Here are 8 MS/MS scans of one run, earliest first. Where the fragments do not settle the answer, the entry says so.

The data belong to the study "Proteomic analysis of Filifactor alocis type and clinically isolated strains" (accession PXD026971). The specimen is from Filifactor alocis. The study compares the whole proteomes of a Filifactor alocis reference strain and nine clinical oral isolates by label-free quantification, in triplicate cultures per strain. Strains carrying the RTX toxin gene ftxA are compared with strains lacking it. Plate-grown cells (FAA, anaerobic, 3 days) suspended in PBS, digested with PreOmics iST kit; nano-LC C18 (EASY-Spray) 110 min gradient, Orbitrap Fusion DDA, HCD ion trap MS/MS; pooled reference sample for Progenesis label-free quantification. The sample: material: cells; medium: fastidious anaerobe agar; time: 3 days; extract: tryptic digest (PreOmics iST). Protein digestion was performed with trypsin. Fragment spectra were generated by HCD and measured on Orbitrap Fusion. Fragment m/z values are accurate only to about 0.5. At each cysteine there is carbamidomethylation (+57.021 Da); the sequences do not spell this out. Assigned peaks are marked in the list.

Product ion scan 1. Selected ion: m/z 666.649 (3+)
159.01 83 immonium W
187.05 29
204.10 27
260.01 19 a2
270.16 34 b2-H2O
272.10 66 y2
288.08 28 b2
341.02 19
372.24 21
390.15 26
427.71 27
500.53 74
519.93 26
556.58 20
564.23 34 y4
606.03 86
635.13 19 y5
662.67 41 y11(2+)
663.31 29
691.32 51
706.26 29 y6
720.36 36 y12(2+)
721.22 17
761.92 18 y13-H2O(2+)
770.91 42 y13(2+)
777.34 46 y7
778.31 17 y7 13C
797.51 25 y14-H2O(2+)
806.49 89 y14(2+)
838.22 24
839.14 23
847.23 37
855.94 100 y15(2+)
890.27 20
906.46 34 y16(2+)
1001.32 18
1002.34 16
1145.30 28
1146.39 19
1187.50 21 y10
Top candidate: WTVATN(+0.98)HCHLAAAYEPR
Confidence: 0.95
Calculated mass: 1996.9214 Da
Protein: N-acetyl-gamma-glutamyl-phosphate reductase (argC, D6GTX7)
Stretches of unproven order: C8-L10, Y14-E15, P16-R17

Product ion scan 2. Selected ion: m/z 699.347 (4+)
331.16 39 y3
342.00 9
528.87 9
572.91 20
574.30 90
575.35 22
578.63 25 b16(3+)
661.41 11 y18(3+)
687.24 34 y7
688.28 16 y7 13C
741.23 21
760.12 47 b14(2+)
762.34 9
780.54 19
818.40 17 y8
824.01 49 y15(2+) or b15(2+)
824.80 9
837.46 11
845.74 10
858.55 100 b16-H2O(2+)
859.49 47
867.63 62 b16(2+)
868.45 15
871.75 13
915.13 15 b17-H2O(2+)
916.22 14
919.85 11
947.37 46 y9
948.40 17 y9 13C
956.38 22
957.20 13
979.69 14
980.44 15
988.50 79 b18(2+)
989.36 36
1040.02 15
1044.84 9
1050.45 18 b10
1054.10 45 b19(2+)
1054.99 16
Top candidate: AYGVAGHRHTPEIEQSIEMIGGEPSK isolated at M+1
Confidence: 0.90
Calculated mass: 2792.3552 Da
Protein: N-acetyl-gamma-glutamyl-phosphate reductase (argC, D6GTX7)
Stretches of unproven order: A1-R8, H9-T10, P11-E14, Q15-S16, I20-E23, P24-K26

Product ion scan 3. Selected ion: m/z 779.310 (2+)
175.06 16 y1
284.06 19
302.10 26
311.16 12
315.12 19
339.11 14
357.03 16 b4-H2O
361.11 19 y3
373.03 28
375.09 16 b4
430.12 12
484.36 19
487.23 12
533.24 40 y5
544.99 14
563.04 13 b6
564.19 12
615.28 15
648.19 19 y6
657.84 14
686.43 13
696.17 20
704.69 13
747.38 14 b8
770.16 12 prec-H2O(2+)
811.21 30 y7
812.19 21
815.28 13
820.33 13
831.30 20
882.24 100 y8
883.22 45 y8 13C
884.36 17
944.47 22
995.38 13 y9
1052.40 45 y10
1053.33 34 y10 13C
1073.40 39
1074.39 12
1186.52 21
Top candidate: N(+0.98)GSDMGIAYDGDADR
Confidence: 0.98
Calculated mass: 1556.6049 Da
Protein: Phosphoglucosamine mutase (glmM, D6GS12)
Stretches of unproven order: N1-D4, G11-D12, A13-D14

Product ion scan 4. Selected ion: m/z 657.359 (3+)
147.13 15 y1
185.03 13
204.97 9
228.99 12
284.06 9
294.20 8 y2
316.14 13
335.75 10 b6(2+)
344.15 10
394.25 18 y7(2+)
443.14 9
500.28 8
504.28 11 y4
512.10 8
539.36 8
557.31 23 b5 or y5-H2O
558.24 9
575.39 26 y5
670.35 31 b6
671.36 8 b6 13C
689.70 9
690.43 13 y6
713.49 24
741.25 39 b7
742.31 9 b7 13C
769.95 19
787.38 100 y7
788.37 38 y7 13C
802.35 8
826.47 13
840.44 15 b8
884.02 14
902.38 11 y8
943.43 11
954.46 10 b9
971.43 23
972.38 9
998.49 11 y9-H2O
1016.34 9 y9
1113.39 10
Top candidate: KSDLIIAVNNDPN(+0.98)APIFK
Confidence: 0.98
Calculated mass: 1969.0520 Da
Protein: Electron transfer flavoprotein FAD-binding domain protein (etfA, D6GU06)
Stretches of unproven order: K1-I6, P15-I16

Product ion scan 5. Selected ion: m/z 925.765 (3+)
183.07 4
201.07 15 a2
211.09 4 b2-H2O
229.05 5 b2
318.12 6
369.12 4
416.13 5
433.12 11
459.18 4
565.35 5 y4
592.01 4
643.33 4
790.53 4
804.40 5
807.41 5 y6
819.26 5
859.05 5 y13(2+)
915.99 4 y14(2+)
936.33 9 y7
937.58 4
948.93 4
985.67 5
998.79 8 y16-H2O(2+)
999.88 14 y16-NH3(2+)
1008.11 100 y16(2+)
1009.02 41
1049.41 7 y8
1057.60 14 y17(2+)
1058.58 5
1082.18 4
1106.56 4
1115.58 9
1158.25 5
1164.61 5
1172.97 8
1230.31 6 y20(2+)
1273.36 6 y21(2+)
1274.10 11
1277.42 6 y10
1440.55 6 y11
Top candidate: EVSDDDVPSNFEYNNLEEIVYRK isolated at M+1
Confidence: 0.90
Other contenders: EVSDDDVPSN(+0.98)FEYNNLEEIVYRK (prob. 0.05)
The 1 Da shift has two readings: isotope or deamidation.
Calculated mass: 2773.2719 Da
Protein: FtsK/SpoIIIE family protein (HMPREF0389_00050, D6GR46)
Stretches of unproven order: E1-V2, P8-S9, F11-E12, E18-I19, V20-K23

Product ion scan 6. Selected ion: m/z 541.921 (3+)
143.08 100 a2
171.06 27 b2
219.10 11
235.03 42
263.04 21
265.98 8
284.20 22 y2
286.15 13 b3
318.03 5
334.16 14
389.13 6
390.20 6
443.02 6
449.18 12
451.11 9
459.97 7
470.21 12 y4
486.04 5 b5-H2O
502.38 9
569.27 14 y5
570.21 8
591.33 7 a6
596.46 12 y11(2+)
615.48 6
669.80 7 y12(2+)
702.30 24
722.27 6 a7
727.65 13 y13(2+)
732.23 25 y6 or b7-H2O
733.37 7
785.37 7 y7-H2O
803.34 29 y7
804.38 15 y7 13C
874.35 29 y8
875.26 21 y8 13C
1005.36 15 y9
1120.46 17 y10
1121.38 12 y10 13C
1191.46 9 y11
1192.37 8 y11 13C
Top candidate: GLDFADMAAYVADHK
Confidence: 0.99
Calculated mass: 1622.7399 Da
Protein: Glutamate dehydrogenase (gluD, D6GU59)
Stretches of unproven order: G1-L2, A9-Y10, A12-D13, H14-K15

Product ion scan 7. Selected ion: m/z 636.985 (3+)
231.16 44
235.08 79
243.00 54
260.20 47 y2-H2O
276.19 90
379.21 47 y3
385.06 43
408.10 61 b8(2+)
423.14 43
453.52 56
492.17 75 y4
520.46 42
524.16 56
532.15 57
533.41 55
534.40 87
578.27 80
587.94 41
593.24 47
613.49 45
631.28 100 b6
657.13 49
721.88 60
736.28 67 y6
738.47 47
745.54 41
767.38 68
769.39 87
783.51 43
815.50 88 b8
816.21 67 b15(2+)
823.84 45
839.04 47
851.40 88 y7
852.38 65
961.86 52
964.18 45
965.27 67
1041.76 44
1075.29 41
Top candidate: AIM(+15.99)VEAIAELDEDLTMK isolated at M+1
Confidence: 0.90
Calculated mass: 1906.9268 Da
Protein: Elongation factor G (fusA, D6GR12)
Stretches of unproven order: A1-A6, I7-A8, E9-L10, E12-D13, M16-K17

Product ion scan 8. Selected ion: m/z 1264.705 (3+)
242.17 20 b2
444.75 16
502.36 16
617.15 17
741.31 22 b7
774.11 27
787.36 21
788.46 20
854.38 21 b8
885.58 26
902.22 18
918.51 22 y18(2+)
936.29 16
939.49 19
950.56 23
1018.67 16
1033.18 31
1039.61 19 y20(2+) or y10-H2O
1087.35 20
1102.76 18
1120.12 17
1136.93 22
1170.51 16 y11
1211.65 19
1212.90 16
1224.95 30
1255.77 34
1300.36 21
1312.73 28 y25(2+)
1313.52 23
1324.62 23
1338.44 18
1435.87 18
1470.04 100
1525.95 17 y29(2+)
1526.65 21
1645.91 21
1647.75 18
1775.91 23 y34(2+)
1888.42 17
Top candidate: IQIGSEILDAQAEQAFIEAGKPVIVIGVEGSQLIVR isolated at M+1
Confidence: 0.45
Other contenders: IQIGSEILDAQAEQAFIEAGKPVIVIGVEGSQ(+0.98)LIVR (prob. 0.10)
The 1 Da shift has two readings: isotope or deamidation.